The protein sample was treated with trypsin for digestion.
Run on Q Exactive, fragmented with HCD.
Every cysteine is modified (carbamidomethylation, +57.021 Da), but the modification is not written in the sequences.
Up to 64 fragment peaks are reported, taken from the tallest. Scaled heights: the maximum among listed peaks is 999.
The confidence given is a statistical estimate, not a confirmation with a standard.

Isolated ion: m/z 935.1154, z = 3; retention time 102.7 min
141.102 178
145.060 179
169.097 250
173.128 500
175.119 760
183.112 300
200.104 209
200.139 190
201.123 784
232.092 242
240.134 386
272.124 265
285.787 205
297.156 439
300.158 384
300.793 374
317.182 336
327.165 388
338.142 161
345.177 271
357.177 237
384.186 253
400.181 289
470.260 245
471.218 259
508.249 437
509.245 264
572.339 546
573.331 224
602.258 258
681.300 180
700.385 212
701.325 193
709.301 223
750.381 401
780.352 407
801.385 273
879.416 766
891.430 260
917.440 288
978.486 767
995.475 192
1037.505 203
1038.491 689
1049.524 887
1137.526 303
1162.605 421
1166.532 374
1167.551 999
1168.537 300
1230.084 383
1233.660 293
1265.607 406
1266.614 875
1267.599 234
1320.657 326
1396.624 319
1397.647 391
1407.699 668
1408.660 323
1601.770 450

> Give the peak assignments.
175.119 y1 +R, 508.249 y4 +GFE, 750.381 y6 +EL, 879.416 y7 +E, 978.486 y8 +V, 1049.524 y9 +A, 1162.605 y10 +L, 1233.660 y11 +A, 1320.657 y12 +S, 1407.699 y13 +S, 1601.770 y15 +GH, 801.385 y15^2, 1038.491 y19^2, 1230.084 y23^2, 201.123 b2 +IS, 345.177 b4 +GS, 1396.624 b14, 1137.526 y21-NH3^2, 183.112 b2-H2O, 240.134 b3-H2O, 327.165 b4-H2O, 1168.537 b24-NH3^2, 173.128 a2, 317.182 a4, 141.102 internal-PA-CO, 145.060 internal-SG, 169.097 internal-PA, 200.104 internal-AQ, 232.092 internal-SGS, 297.156 internal-PAQ, 384.186 internal-SPAQ, 471.218 internal-PAQSS

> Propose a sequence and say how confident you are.
ISGSPAQSSCQVGHSSALAVEELGFER
Conf.: secure, 99%
Next best: none in contention

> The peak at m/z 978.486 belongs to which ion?
The ion observed at m/z 978.486 is y8. It represents the last 8 residues (VEELGFER), charge 1+.

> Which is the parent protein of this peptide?
Ubiquitin carboxyl-terminal hydrolase MINDY (Mindy3, A6JM32), residues 121 to 147.